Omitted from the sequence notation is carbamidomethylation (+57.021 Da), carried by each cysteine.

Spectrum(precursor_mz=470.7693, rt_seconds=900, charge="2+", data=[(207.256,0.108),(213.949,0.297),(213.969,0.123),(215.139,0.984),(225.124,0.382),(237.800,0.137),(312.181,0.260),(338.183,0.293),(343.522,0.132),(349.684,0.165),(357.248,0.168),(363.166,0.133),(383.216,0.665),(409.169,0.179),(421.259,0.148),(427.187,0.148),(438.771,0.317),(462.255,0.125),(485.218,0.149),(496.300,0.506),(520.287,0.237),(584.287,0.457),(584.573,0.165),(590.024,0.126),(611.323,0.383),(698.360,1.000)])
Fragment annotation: 357.248 is y3, 338.183 is b2, 485.218 is b3, 584.287 is b4, 520.287 is b4-CH4SO, 438.771 is prec-CH4SO++, 462.255 is prec-NH3++
Peptide call: HK[Lactyl]M[Oxidation]VPIK [highly likely, 85%]
Molecular formula: C42H73N11O11S
Mass error: +3.1 ppm
Share of listed intensity explained: 22%
Backbone bonds with an ion: 3 of 6
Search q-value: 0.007
From protein: Zinc finger protein Pegasus (IKZF5, Q9H5V7)
Taxon: Homo sapiens
Observed mass: 939.524 Da
Order not fixed by the main ion series: H1-K2, P5-K7

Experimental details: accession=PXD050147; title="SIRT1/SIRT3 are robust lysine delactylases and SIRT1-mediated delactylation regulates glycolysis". Species: Homo sapiens. HepG2 cell lysates were digested in solution with trypsin. Peptides were enriched with pan anti-Kla or pan anti-Kac antibody beads in NETN buffer, eluted with 0.1% TFA, and analysed label-free on a Q Exactive HF. Sample conditions: strain: HepG2; material: cells; health: hepatoblastoma; genotype: wild type; extract: lysine lactylation peptide enrichment (pan anti-Kla). Enzymatic digestion was performed using trypsin. Precursors were fragmented using HCD; instrument: Q Exactive HF.